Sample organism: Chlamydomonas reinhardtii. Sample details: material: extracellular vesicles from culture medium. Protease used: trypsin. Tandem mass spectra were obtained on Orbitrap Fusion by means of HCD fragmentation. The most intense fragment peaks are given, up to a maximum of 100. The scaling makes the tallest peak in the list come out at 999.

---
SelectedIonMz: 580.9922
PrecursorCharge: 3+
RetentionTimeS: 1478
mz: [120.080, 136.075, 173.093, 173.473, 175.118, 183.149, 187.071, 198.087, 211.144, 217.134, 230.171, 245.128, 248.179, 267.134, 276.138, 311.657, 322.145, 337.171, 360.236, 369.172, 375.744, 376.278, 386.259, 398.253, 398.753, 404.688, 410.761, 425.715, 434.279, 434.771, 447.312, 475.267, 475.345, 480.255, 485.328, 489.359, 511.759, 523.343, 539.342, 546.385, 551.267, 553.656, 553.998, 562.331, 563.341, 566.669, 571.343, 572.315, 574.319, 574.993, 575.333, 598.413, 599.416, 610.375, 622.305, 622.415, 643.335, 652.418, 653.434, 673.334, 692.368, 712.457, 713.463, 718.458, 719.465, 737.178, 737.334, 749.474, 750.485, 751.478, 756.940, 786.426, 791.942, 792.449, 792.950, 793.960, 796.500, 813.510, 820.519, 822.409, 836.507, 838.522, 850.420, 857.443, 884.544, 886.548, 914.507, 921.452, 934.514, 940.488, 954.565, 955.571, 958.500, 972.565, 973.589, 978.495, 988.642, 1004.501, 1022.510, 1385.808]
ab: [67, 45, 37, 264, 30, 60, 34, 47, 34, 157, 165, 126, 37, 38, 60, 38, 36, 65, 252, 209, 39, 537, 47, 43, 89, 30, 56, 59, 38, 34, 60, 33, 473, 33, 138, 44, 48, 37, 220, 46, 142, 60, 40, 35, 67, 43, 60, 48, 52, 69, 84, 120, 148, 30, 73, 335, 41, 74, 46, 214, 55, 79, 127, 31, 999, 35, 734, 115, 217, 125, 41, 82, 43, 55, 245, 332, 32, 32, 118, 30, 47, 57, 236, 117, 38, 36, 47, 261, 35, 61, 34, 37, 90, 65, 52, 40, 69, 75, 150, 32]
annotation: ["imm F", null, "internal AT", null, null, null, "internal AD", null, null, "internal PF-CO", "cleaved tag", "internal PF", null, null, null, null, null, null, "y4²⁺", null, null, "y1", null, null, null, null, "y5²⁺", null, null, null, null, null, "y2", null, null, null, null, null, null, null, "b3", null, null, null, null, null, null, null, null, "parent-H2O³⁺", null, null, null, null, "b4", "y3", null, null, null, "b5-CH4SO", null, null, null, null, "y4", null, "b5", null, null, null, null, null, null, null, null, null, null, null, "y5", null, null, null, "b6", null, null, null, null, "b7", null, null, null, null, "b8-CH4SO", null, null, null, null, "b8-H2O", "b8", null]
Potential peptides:
1. [TMT6plex]-SSM[Oxidation]ADLATPFVK[TMT6plex] | very high, 99%
Chemical formula: C72[13C]8H131N15[15N]2O23S
Error: +0.8 ppm
Share of listed intensity explained: 50%
Bond coverage: 9 of 11
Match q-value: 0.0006
Protein's organism: Chlamydomonas reinhardtii
Observed mass: 1739.955 Da
Order not shown by the fragments: S1-M3